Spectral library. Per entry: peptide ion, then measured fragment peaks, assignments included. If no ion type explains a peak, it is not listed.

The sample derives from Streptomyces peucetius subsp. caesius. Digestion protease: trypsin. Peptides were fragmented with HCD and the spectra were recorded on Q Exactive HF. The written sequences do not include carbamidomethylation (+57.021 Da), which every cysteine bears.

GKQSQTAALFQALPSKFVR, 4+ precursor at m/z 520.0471
(145.0978 0.070) [TA-CO internal]
(155.0815 0.062) [TA-H2O internal]
(157.1337 0.161) [AL-CO internal]
(169.0974 0.049) [b2-NH3]
(172.1081 0.033) [QA-CO internal]
(173.0922 0.086) [TA internal]
(175.1192 0.255) [y1]
(185.1285 0.090) [AL internal]
(186.1233 0.102) [b2]
(200.1031 0.071) [QA internal]
(216.0982 0.050) [QS internal]
(233.1648 0.091) [LF-CO internal]
(244.1296 0.036) [TAA internal]
(261.1599 0.044) [LF internal]
(274.1873 0.033) [y2]
(276.1345 0.312) [FQ internal]
(296.1671 0.032) [b3-H2O]
(313.1871 0.124) [QAL internal]
(314.1844 0.048) [b3]
(347.1714 0.265) [FQA internal]
(367.2231 0.213) [y6++]
(389.2181 0.046) [LFQ internal]
(401.2133 0.044) [b4]
(421.2547 0.075) [y3]
(423.7635 0.034) [y7++]
(460.2544 0.079) [ALFQ internal]
(472.2480 0.037) [KQSQ internal]
(514.3086 0.097) [y9-H2O++]
(514.8030 0.153) [y9-NH3++]
(523.3124 0.064) [y9++]
(529.2751 0.033) [b5]
(549.3538 0.052) [y4]
(596.8458 0.158) [y10++]
(612.3080 0.035) [b6-H2O]
(630.3152 0.042) [b6]
(636.3854 0.093) [y5]
(653.3855 0.043) [y11++]
(653.8896 0.046) [y11++ isotope]
(683.3445 0.043) [b7-H2O]
(688.9056 0.036) [y12++]
(716.4080 0.049) [y6-NH3]
(733.4363 1.000) [y6]
(754.3841 0.048) [b8-H2O]
(755.3780 0.035) [b8-NH3]
(772.4055 0.075) [b8]
(846.5225 0.199) [y7]
(917.5571 0.338) [y8]
(1028.5912 0.032) [y9-NH3]
(1045.6168 0.087) [y9]
(1192.6794 0.041) [y10]
ID confidence: confident